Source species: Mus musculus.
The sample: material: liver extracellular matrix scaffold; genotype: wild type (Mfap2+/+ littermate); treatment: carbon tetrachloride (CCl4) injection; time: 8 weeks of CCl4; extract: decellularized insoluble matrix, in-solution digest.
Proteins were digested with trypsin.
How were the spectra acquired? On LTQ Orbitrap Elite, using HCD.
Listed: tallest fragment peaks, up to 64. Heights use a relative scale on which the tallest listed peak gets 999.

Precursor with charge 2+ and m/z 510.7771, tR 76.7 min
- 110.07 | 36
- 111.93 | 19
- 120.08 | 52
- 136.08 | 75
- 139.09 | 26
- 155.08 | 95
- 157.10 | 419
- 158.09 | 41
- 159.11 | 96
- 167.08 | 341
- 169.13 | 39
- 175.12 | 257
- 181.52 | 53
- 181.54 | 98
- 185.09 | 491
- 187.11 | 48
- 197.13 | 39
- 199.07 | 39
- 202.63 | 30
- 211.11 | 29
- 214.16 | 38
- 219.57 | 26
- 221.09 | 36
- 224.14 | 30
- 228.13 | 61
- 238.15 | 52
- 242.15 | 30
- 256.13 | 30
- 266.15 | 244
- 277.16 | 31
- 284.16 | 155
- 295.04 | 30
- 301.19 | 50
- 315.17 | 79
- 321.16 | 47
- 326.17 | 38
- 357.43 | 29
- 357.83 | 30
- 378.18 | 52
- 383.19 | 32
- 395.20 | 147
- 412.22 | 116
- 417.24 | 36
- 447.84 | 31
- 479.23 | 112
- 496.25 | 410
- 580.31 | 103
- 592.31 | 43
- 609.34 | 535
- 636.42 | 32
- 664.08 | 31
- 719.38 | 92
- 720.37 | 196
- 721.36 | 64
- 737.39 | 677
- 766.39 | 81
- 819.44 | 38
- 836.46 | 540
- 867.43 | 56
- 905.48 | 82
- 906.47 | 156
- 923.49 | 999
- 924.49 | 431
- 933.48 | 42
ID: PSVQLTGYR
Confidence in the match: near certain
Elemental formula: C45H73N13O14
Monoisotopic mass: 1019.5400 Da
Precursor error: -0.3 ppm
Share of listed intensity explained: 78%
Backbone bonds with an ion: 7 of 8
Observed mass: 1019.540 Da
Cleavage: one end was not made by the enzyme
Order taken from the database: G7-Y8
Fragment matches: 136.08 (Y immonium), 157.10 (a2), 158.09 (y1-17), 159.11 (internal SV-28), 167.08 (b2-18), 175.12 (y1), 185.09 (b2), 187.11 (internal SV), 214.16 (internal QL-28), 221.09 (internal GY), 228.13 (internal VQ), 242.15 (internal QL), 266.15 (b3-18), 284.16 (b3), 315.17 (internal SVQ), 321.16 (y2-17), 378.18 (y3-17), 395.20 (y3), 412.22 (b4), 479.23 (y4-17), 496.25 (y4), 592.31 (y5-17), 609.34 (y5), 719.38 (y6-18), 720.37 (y6-17), 737.39 (y6), 819.44 (y7-17), 836.46 (y7), 905.48 (y8-18), 906.47 (y8-17), 923.49 (y8)